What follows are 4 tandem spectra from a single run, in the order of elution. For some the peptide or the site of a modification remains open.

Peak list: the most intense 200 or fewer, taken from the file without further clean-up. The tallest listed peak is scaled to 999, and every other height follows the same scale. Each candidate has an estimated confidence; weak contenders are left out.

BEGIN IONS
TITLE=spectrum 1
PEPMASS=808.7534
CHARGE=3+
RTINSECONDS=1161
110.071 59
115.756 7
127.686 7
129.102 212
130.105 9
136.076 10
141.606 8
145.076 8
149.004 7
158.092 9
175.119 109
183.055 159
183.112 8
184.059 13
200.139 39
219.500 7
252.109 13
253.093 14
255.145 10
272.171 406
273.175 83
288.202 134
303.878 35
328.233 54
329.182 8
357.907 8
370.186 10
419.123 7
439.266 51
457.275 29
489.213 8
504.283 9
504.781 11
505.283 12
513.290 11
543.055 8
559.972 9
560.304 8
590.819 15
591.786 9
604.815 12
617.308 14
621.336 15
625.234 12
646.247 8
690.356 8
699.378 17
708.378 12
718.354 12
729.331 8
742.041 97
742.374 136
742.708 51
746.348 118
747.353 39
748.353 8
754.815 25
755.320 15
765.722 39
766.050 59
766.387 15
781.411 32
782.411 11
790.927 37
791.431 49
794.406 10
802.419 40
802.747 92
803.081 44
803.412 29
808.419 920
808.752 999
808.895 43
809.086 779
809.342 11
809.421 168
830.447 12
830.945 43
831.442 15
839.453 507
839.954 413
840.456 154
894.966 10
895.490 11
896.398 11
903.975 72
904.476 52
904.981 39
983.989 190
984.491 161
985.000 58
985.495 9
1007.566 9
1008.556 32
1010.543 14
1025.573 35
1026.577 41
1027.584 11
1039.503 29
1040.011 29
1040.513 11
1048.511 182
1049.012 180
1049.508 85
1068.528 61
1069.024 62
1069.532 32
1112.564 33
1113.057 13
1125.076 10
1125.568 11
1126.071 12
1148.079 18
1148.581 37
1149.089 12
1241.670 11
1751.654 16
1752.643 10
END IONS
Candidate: KAKEC[Carbamidomethyl]EPPSAGAAVTARPGQEIR via the M+1 peak
Est. probability: 0.90
Labelled peaks: 158.092 -> y1-17 | 175.119 -> y1 | 183.112 -> b2-17 | 200.139 -> b2 | 288.202 -> y2 | 328.233 -> b3 | 329.182 -> int AKE | 419.123 -> int EC[Carbamidomethyl]E | 439.266 -> b4-18 | 457.275 -> b4 | 489.213 -> int AKEC[Carbamidomethyl] | 505.283 -> y9-18^2 | 590.819 -> y11-17^2 | 617.308 -> b5 | 699.378 -> y6 | 718.354 -> a6 | 742.041 -> y21^3 | 742.374 -> y21^3 isotope | 742.708 -> y21^3 2nd isotope | 746.348 -> b6 | 747.353 -> b6 isotope | 748.353 -> b6 2nd isotope | 765.722 -> y22^3 | 766.050 -> y22^3 isotope | 766.387 -> y22^3 2nd isotope | 790.927 -> y16^2 | 791.431 -> y16^2 isotope | 802.419 -> precursor-18^3 | 802.747 -> precursor-17^3 | 803.081 -> precursor-17^3 isotope | 803.412 -> precursor-17^3 2nd isotope | 808.419 -> precursor^3 | 808.752 -> precursor^3 isotope | 809.086 -> precursor^3 2nd isotope | 809.421 -> precursor^3 3rd isotope | 830.447 -> y17-18^2 | 830.945 -> y17-17^2 | 831.442 -> y17-17^2 isotope | 839.453 -> y17^2 | 839.954 -> y17^2 isotope | 840.456 -> y17^2 2nd isotope | 894.966 -> y18-18^2 | 903.975 -> y18^2 | 904.476 -> y18^2 isotope | 904.981 -> y18^2 2nd isotope | 983.989 -> y19^2 | 984.491 -> y19^2 isotope | 985.000 -> y19^2 2nd isotope | 985.495 -> y19^2 3rd isotope | 1010.543 -> y9-17 | 1039.503 -> y20-18^2 | 1040.011 -> y20-18^2 isotope | 1040.513 -> y20-18^2 2nd isotope | 1048.511 -> y20^2 | 1049.012 -> y20^2 isotope | 1049.508 -> y20^2 2nd isotope | 1068.528 -> b21^2 | 1069.024 -> b21^2 isotope | 1069.532 -> b21^2 2nd isotope | 1112.564 -> y21^2 | 1113.057 -> y21^2 isotope | 1125.076 -> b22^2 | 1125.568 -> b22^2 isotope | 1126.071 -> b22^2 2nd isotope | 1148.079 -> y22^2 | 1148.581 -> y22^2 isotope | 1149.089 -> y22^2 2nd isotope

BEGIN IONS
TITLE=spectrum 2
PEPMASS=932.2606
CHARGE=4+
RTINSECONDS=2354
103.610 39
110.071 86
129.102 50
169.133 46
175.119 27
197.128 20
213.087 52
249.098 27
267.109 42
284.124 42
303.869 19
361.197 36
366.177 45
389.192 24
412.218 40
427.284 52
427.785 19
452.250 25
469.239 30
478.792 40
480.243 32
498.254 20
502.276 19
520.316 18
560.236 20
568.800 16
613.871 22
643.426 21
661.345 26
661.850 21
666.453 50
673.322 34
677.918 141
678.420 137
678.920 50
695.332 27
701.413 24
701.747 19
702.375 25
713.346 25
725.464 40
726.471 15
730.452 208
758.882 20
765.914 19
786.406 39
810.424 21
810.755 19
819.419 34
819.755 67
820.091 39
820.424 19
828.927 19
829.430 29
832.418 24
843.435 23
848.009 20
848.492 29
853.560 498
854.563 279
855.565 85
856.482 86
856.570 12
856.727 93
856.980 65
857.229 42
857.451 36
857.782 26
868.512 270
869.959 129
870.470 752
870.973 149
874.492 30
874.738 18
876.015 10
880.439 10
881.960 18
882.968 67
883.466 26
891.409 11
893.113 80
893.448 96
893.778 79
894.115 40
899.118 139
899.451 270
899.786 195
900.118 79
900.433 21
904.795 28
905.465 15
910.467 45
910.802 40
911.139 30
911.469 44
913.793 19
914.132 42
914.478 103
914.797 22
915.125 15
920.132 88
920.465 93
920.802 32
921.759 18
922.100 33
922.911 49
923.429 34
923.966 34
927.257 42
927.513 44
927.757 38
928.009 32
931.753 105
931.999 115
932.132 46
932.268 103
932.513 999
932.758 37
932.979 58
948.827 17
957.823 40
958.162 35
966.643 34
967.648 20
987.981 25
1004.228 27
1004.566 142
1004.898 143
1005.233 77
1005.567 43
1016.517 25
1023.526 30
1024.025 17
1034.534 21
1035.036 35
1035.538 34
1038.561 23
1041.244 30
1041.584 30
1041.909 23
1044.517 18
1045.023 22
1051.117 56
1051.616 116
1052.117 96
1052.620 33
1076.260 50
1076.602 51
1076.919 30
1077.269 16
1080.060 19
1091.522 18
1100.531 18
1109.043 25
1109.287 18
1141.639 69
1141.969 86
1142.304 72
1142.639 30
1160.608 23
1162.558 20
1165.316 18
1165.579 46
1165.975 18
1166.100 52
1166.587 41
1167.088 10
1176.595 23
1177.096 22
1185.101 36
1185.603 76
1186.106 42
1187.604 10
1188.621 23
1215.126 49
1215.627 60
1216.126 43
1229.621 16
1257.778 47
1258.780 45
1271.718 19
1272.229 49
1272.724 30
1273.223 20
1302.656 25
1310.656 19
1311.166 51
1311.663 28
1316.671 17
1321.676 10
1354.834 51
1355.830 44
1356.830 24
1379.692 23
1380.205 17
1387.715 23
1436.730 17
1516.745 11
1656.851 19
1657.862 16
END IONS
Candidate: ETAPVSQPEN[Deamidated]KPESKPGPVGPELPPGHIPIQVIRK via the M+2 peak
Est. probability: 0.45
Close rivals: ETAPVSQPENKPESKPGPVGPELPPGHIPIQVIRK via the M+3 peak 0.45
Deamidation and a 13C precursor both add about 1 Da.
Labelled peaks, assuming the first: 110.071 -> imm(H) | 129.102 -> y1-18 | 213.087 -> b2-18 | 284.124 -> b3-18 | 389.192 -> int PPGH | 412.218 -> int PVSQ | 427.284 -> y7^2 | 427.785 -> y7^2 isotope | 480.243 -> b5-18 | 498.254 -> b5 | 502.276 -> int PPGHI | 643.426 -> y5 | 677.918 -> y12^2 | 678.420 -> y12^2 isotope | 678.920 -> y12^2 2nd isotope | 695.332 -> b7-18 | 713.346 -> b7 | 853.560 -> y7 | 854.563 -> y7 isotope | 855.565 -> y7 2nd isotope | 856.482 -> y32^4 | 856.570 -> y7 3rd isotope | 856.727 -> y32^4 isotope | 856.980 -> y32^4 2nd isotope | 857.229 -> y32^4 3rd isotope | 876.015 -> y16^2 | 880.439 -> b17-18^2 | 920.132 -> b27^3 | 920.465 -> b27^3 isotope | 920.802 -> b27^3 2nd isotope | 927.257 -> precursor-18^4 | 927.513 -> precursor-17^4 | 927.757 -> precursor-17^4 isotope | 928.009 -> precursor-17^4 2nd isotope | 931.753 -> precursor^4 | 931.999 -> precursor^4 isotope | 957.823 -> b28^3 | 958.162 -> b28^3 isotope | 966.643 -> y8 | 967.648 -> y8 isotope | 1004.566 -> y28^3 | 1004.898 -> y28^3 isotope | 1005.233 -> y28^3 2nd isotope | 1005.567 -> y28^3 3rd isotope | 1051.117 -> y20^2 | 1051.616 -> y20^2 isotope | 1052.117 -> y20^2 2nd isotope | 1052.620 -> y20^2 3rd isotope | 1076.260 -> y30^3 | 1076.602 -> y30^3 isotope | 1109.287 -> y31^3 | 1141.639 -> y32^3 | 1141.969 -> y32^3 isotope | 1142.304 -> y32^3 2nd isotope | 1142.639 -> y32^3 3rd isotope | 1165.316 -> y33^3 | 1176.595 -> b23-18^2 | 1177.096 -> b23-18^2 isotope | 1185.603 -> b23^2 | 1186.106 -> b23^2 isotope | 1257.778 -> y11 | 1258.780 -> y11 isotope | 1271.718 -> y24^2 | 1272.229 -> y24^2 isotope | 1272.724 -> y24^2 2nd isotope | 1273.223 -> y24^2 3rd isotope | 1302.656 -> b26-17^2 | 1311.166 -> b26^2 | 1311.663 -> b26^2 isotope | 1354.834 -> y12 | 1355.830 -> y12 isotope | 1356.830 -> y12 2nd isotope | 1379.692 -> b27^2 | 1380.205 -> b27^2 isotope

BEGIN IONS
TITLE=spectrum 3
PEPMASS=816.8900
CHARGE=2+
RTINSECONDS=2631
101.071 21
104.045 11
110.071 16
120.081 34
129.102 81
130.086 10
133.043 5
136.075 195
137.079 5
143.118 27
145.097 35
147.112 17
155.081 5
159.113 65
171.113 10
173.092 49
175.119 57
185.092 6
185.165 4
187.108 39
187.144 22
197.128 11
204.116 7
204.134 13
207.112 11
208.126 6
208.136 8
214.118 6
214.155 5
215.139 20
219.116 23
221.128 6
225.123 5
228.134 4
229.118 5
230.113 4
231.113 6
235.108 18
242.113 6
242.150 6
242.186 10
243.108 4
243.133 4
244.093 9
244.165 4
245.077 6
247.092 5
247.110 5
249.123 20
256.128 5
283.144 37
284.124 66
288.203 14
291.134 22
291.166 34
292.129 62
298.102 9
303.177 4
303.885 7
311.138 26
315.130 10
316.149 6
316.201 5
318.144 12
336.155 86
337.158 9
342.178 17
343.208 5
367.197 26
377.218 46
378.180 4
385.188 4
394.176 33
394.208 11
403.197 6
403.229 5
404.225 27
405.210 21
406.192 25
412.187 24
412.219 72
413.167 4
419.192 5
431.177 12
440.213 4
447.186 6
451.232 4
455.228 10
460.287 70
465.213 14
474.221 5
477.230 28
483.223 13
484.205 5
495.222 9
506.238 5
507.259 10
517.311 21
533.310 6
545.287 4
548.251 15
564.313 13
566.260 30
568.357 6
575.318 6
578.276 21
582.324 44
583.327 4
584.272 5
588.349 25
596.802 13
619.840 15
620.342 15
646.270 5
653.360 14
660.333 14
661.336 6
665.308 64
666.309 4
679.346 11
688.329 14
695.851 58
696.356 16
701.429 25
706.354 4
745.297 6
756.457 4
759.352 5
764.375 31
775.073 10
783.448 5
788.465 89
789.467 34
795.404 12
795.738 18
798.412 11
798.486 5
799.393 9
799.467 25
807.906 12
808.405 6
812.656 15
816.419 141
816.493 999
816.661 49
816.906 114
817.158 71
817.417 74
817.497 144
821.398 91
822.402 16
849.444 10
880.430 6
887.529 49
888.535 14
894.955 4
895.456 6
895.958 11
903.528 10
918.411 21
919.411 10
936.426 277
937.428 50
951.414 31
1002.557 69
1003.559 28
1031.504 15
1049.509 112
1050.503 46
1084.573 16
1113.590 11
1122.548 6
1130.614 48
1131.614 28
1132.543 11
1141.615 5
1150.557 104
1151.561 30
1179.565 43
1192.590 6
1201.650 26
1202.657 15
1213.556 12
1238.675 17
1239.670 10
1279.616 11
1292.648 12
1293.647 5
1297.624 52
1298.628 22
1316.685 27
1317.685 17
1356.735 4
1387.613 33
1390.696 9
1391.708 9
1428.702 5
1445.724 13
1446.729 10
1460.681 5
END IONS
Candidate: TAYFTIN[Deamidated]GVSTADSGK
Est. probability: 0.99
Labelled peaks: 120.081 -> imm(F) | 129.102 -> y1-18 | 130.086 -> y1-17 | 136.075 -> imm(Y) | 137.079 -> imm(Y) isotope | 145.097 -> a2 | 147.112 -> y1 | 155.081 -> b2-18 | 173.092 -> b2 | 187.108 -> y2-17 | 187.144 -> int TI-28 | 197.128 -> int TI-18 | 204.134 -> y2 | 207.112 -> int AY-28 | 215.139 -> int TI | 221.128 -> int FT-28 | 229.118 -> int IN[Deamidated] | 231.113 -> int FT-18 | 235.108 -> int AY | 249.123 -> int FT | 283.144 -> int YF-28 | 291.166 -> y3 | 311.138 -> int YF | 318.144 -> b3-18 | 336.155 -> b3 | 337.158 -> b3 isotope | 394.176 -> int YFT-18 | 406.192 -> y4 | 412.187 -> int YFT | 455.228 -> a4 | 465.213 -> b4-18 | 477.230 -> y5 | 483.223 -> b4 | 566.260 -> b5-18 | 578.276 -> y6 | 584.272 -> b5 | 665.308 -> y7 | 666.309 -> y7 isotope | 679.346 -> b6-18 | 764.375 -> y8 | 821.398 -> y9 | 822.402 -> y9 isotope | 918.411 -> y10-18 | 919.411 -> y10-18 isotope | 936.426 -> y10 | 937.428 -> y10 isotope | 1031.504 -> y11-18 | 1049.509 -> y11 | 1050.503 -> y11 isotope | 1132.543 -> y12-18 | 1150.557 -> y12 | 1151.561 -> y12 isotope | 1279.616 -> y13-18 | 1297.624 -> y13 | 1298.628 -> y13 isotope | 1460.681 -> y14

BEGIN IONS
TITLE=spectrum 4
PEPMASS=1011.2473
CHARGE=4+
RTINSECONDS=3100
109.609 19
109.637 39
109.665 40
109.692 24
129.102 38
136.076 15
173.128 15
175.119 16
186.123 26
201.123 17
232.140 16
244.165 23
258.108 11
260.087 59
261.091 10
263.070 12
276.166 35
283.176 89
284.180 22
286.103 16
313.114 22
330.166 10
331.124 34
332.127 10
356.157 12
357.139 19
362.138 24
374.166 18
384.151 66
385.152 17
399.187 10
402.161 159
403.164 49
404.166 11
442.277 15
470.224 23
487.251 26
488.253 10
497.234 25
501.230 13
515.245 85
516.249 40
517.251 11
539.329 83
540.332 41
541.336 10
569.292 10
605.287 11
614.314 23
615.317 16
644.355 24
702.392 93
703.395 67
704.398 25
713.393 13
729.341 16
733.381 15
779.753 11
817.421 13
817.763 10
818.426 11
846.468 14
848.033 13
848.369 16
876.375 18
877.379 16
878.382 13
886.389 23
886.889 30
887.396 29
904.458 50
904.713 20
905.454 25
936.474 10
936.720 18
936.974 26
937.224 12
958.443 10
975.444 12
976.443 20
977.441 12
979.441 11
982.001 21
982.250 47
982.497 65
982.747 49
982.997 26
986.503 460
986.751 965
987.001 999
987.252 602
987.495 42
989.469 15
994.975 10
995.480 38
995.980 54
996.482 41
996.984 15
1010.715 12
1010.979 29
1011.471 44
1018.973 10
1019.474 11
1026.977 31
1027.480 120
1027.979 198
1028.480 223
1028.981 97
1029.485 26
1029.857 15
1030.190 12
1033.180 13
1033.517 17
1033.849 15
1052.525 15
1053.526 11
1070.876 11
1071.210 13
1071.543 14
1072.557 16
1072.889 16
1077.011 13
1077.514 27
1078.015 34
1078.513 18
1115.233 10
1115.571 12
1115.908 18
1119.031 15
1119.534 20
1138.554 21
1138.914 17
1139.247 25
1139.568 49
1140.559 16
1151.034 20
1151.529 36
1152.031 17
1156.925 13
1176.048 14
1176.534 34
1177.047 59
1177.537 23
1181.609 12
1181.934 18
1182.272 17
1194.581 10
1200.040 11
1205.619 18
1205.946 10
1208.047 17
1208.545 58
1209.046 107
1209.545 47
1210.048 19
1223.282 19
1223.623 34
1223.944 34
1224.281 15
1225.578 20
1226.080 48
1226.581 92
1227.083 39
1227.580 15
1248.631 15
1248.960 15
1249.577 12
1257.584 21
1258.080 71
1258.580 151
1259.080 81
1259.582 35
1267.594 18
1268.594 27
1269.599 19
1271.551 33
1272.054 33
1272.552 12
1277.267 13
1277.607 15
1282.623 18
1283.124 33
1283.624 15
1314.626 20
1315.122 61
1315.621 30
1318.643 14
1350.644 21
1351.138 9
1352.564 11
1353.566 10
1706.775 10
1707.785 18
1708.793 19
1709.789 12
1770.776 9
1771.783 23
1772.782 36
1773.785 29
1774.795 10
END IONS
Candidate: LEDGPKFLKSGDAAIVDMVPGKPM[Oxidation]C[Carbamidomethyl]VESFSDYPPLGR via the M+3 peak
Est. probability: 0.60
Close rivals: LEDGPKFLKSGDAAIVDMVP[Oxidation]GKPMC[Carbamidomethyl]VESFSDYPPLGR via the M+3 peak 0.20; LEDGPKFLKSGDAAIVDM[Oxidation]VPGKPMC[Carbamidomethyl]VESFSDYPPLGR via the M+3 peak 0.05
The site of the modification is ambiguous.
Labelled peaks, assuming the first: 136.076 -> imm(Y) | 175.119 -> y1 | 232.140 -> y2 | 330.166 -> a3 | 442.277 -> y4 | 539.329 -> y5 | 540.332 -> y5 isotope | 541.336 -> y5 2nd isotope | 702.392 -> y6 | 703.395 -> y6 isotope | 704.398 -> y6 2nd isotope | 817.421 -> y7 | 818.426 -> y7 isotope | 904.458 -> y8 | 905.454 -> y8 isotope | 994.975 -> y18-64^2 | 995.480 -> y18-64^2 isotope | 995.980 -> y18-64^2 2nd isotope | 996.482 -> y18-64^2 3rd isotope | 1026.977 -> y18^2 | 1027.480 -> y18^2 isotope | 1027.979 -> y18^2 2nd isotope | 1028.480 -> y18^2 3rd isotope | 1138.554 -> y10 | 1248.631 -> b24-17^2 | 1249.577 -> y11-18 | 1267.594 -> y11 | 1268.594 -> y11 isotope | 1269.599 -> y11 2nd isotope | 1706.775 -> y15-64 | 1707.785 -> y15-64 isotope | 1708.793 -> y15-64 2nd isotope | 1709.789 -> y15-64 3rd isotope | 1770.776 -> y15 | 1771.783 -> y15 isotope | 1772.782 -> y15 2nd isotope | 1773.785 -> y15 3rd isotope

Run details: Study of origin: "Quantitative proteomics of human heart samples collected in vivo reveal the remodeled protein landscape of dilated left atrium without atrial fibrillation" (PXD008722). The biological material was derived from Homo sapiens. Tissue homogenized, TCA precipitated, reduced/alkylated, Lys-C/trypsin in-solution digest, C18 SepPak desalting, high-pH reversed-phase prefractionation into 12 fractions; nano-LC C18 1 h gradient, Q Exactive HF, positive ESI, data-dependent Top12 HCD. Protein cleavage by trypsin. Note that fragmentation was by HCD.